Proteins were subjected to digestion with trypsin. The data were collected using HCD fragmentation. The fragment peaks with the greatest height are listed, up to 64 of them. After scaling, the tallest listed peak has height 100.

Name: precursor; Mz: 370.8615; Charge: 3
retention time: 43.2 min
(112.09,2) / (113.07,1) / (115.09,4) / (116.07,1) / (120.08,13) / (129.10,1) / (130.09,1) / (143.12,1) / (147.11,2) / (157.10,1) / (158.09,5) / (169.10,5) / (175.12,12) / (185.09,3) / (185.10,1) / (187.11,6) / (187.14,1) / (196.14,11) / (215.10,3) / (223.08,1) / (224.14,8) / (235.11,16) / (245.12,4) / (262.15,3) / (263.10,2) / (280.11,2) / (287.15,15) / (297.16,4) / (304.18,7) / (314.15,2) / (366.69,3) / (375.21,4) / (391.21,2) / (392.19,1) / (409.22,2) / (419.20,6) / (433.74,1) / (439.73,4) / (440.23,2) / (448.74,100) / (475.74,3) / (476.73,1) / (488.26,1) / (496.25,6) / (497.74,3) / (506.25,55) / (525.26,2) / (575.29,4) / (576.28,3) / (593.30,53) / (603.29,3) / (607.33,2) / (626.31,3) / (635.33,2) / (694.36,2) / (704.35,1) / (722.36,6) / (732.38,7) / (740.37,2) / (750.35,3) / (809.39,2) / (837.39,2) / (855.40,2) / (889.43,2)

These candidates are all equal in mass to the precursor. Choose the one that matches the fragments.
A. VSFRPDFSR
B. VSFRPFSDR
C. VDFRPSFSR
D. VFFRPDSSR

Selected: C, VDFRPSFSR.

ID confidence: very high
Peak assignments: 175.12 = y1, 262.15 = y2, 409.22 = y3, 496.25 = y4, 593.30 = y5, 297.16 = y5^2, 375.21 = y6^2, 448.74 = y7^2, 506.25 = y8^2, 215.10 = b2, 158.09 = y1-17, 245.12 = y2-17, 391.21 = y3-18, 392.19 = y3-17, 575.29 = y5-18, 576.28 = y5-17, 732.38 = y6-17, 366.69 = y6-17^2, 439.73 = y7-18^2, 440.23 = y7-17^2, 497.74 = y8-17^2, 187.11 = a2, 157.10 = int(PS-28), 185.09 = int(PS), 235.11 = int(SF), 263.10 = int(DF), 304.18 = int(FR), 419.20 = int(DFR), 488.26 = int(FRPS), 112.09 = immonium R-17, 120.08 = immonium F